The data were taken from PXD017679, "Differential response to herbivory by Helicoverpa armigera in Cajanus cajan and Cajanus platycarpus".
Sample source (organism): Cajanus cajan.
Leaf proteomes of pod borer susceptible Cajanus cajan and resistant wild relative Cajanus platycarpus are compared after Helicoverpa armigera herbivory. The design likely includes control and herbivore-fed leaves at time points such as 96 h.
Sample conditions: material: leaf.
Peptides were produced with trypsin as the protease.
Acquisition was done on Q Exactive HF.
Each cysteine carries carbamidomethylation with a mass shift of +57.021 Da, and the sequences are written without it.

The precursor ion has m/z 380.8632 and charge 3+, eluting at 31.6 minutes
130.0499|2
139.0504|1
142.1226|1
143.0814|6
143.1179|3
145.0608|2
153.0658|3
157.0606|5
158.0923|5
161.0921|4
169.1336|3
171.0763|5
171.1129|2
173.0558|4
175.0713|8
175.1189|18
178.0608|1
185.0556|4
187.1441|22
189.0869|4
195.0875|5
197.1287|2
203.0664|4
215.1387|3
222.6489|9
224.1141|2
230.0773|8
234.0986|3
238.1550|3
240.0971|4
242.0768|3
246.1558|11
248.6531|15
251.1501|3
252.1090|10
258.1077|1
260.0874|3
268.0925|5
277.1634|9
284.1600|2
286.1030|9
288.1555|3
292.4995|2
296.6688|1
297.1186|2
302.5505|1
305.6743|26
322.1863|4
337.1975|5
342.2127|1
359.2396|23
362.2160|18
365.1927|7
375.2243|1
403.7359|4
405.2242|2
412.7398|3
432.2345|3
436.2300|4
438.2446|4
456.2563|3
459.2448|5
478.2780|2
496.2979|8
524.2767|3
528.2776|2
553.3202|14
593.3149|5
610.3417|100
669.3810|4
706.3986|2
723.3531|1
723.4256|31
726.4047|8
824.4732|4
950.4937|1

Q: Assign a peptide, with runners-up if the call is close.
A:
- GGDSTLGGHLAR	0.99

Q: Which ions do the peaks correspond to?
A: 143.1179 -> LG-CO internal; 145.0608 -> GD-CO internal; 158.0923 -> y1-NH3+; 161.0921 -> ST-CO internal; 171.0763 -> ST-H2O internal; 171.1129 -> LG internal; 173.0558 -> GD internal; 175.0713 -> DS-CO internal; 175.1189 -> y1+; 185.0556 -> DS-H2O internal; 187.1441 -> TL-CO internal; 189.0869 -> ST internal; 195.0875 -> GH internal; 197.1287 -> TL-H2O internal; 203.0664 -> DS internal; 215.1387 -> TL internal; 230.0773 -> b3+; 242.0768 -> GDS-H2O internal; 246.1558 -> y2+; 248.6531 -> y4++; 251.1501 -> HL internal; 252.1090 -> GGH internal; 260.0874 -> GDS internal; 277.1634 -> y5++; 305.6743 -> y6++; 342.2127 -> y3-NH3+; 359.2396 -> y3+; 362.2160 -> y7++; 365.1927 -> LGGH internal; 403.7359 -> y8-H2O++; 412.7398 -> y8++; 456.2563 -> y9++; 496.2979 -> y4+; 553.3202 -> y5+; 593.3149 -> y6-NH3+; 610.3417 -> y6+; 706.3986 -> y7-NH3+; 723.4256 -> y7+; 824.4732 -> y8+
Likely also present: MNTKPSHGPIHFR, charge 4, m/z 381.20; its peaks: 322.1863 -> y2+; 459.2448 -> y3+; 669.3810 -> y5+; 726.4047 -> y6+; 950.4937 -> y8+